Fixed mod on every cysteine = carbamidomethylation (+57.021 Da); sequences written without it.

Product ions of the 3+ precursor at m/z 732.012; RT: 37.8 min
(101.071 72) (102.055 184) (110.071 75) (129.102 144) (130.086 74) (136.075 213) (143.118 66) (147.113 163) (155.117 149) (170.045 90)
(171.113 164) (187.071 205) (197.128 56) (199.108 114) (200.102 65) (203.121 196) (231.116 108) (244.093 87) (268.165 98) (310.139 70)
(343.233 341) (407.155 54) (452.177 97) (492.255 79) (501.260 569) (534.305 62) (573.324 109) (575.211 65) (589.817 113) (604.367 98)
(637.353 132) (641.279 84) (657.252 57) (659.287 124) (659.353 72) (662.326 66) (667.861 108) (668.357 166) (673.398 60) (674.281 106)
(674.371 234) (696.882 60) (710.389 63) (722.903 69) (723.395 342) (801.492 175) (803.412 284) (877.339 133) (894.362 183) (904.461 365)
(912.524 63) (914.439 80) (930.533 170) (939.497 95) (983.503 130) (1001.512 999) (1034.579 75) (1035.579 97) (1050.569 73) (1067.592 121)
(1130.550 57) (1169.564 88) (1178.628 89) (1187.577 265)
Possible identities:
1. VMAENEYGIGEPTETTEPVK (confidence 0.99)
Monoisotopic mass: 2193.0147 Da
Matched intensity: 64%
Bond coverage: 12 of 19
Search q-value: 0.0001
Source protein: Titin (TTN, Q8WZ42)
Residues: 21868-21887
Protein's organism: Homo sapiens
Order not shown by the fragments: V1-M2, A3-E6, Y7-G8, T16-E17, P18-V19
Assignments: y(1) 147.113; y(3) 343.233; y(5) 573.324; y(6) 674.371; y(7) 803.412; y(8) 904.461; y(9) 1001.512; y(9)^2 501.260; y(10) 1130.550; y(11) 1187.577; b(2) 231.116; b(6) 674.281; b(8) 894.362; y(1)-H2O 129.102; y(1)-NH3 130.086; y(9)-H2O 983.503; y(9)-H2O^2 492.255; y(11)-H2O 1169.564; b(6)-NH3 657.252; b(8)-NH3 877.339; a(2) 203.121; internal GI-CO 143.118; internal GI 171.113; internal GE 187.071; internal PV 197.128; internal PT 199.108; internal EN 244.093; internal NEY 407.155; internal PTETTE 659.287; imm. E 102.055; imm. Y 136.075

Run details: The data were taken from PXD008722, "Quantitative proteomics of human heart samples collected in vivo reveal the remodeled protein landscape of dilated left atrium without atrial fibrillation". The sample was obtained from Homo sapiens. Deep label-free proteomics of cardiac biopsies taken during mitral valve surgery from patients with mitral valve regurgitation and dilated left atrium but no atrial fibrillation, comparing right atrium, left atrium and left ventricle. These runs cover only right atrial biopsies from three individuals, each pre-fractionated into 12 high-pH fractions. Proteins were subjected to digestion with trypsin. The measurements used Q Exactive as the mass spectrometer and HCD for fragmentation.